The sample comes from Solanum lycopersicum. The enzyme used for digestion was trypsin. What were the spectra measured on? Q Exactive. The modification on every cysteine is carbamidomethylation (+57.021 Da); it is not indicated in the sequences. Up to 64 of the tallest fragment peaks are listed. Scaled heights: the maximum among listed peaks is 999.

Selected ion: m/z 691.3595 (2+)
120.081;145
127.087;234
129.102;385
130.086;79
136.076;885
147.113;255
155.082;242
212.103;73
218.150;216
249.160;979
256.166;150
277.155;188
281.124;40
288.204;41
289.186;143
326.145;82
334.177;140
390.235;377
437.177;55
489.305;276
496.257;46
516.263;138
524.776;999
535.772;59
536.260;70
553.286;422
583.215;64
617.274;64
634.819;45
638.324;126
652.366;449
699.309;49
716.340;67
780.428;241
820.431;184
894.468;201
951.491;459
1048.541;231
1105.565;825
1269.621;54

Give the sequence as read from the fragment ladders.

A precursor at m/z 691.3595 with charge 2+ means a neutral mass of 1380.704 Da.

With water plus a proton (19.018) as the starting point, the y ladder from the C-terminus reads:
y1 147.113: +128.095 = K
y2 218.150: +71.037 = A
y3 289.186: +71.036 = A
y4 390.235: +101.049 = T
y5 489.305: +99.070 = V
y6 652.366: +163.061 = Y
y7 780.428: +128.062 = Q
y8 894.468: +114.040 = N
y9 951.491: +57.023 = G
y10 1048.541: +97.050 = P
y11 1105.565: +57.024 = G
From the last y ion to the intact peptide (MH+): 276.15 = a gap (could be L/I + Y, in either order)

b ions in order from the N-terminus, measured from a proton (1.007):
b2 277.155: +276.148 = a gap (could be L/I + Y, in either order)
b3 334.177: +57.022 = G

Result: [276.148 Da]GPGNQYVTAAK, incomplete where a mass is shown.

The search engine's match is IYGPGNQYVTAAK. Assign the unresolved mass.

Gap 276.148 -> IY (276.147)
The whole peptide comes to 1380.704 Da, against 1380.704 measured.

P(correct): 99%
Labelled peaks: 147.113 is y1, 218.150 is y2, 289.186 is y3, 390.235 is y4, 489.305 is y5, 652.366 is y6, 780.428 is y7, 894.468 is y8, 951.491 is y9, 1048.541 is y10, 524.776 is y10^2+, 1105.565 is y11, 553.286 is y11^2+, 634.819 is y12^2+, 277.155 is b2, 334.177 is b3, 129.102 is y1-H2O, 130.086 is y1-NH3, 516.263 is y10-NH3^2+, 249.160 is a2, 127.087 is internal-GP-CO, 155.082 is internal-GP, 212.103 is internal-GPG, 326.145 is internal-GPGN, 136.076 is imm Y